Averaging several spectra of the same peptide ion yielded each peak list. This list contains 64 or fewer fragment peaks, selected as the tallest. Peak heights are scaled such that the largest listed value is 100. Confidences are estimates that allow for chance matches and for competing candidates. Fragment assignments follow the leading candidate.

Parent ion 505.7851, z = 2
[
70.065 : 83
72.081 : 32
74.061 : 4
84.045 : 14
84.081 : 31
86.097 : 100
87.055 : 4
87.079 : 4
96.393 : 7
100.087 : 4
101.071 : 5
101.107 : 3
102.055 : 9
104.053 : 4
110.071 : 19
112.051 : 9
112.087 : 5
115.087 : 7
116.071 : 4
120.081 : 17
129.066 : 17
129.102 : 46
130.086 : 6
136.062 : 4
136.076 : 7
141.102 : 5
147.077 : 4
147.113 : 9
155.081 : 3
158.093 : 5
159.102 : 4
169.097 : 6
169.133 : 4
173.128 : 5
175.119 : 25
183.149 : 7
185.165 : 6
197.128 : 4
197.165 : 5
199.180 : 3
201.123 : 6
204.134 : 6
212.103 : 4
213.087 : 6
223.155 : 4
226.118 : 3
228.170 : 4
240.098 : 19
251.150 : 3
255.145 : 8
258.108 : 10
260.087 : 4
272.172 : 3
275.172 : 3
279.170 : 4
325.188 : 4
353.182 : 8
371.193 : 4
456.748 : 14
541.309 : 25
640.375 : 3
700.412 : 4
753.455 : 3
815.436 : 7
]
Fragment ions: 86.10 (L/I immonium), 70.07 (P immonium), 72.08 (V immonium), 175.12 (y1), 541.31 (y5), 240.10 (b2-H2O), 84.05 (E-H2O immonium), 258.11 (b2), 102.06 (a1), 353.18 (b3-H2O), 255.15 (y2-NH3), 169.10 (int. PA), 112.09 (R-NH3 immonium), 158.09 (y1-NH3), 101.07 (Q immonium), 141.10 (int. PA-CO), 169.13 (int. VP-CO), 74.06 (T immonium), 371.19 (b3), 197.13 (int. VP), 272.17 (y2), 640.38 (y6), 753.46 (y7)
ID: EQLVPATPR
Confidence: 99%
Modifications: none; Explained intensity: 55%; Stretches of unproven order: E1-Q2, P5-T7

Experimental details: The biological source of the sample is Escherichia coli. Peptide fragmentation: HCD.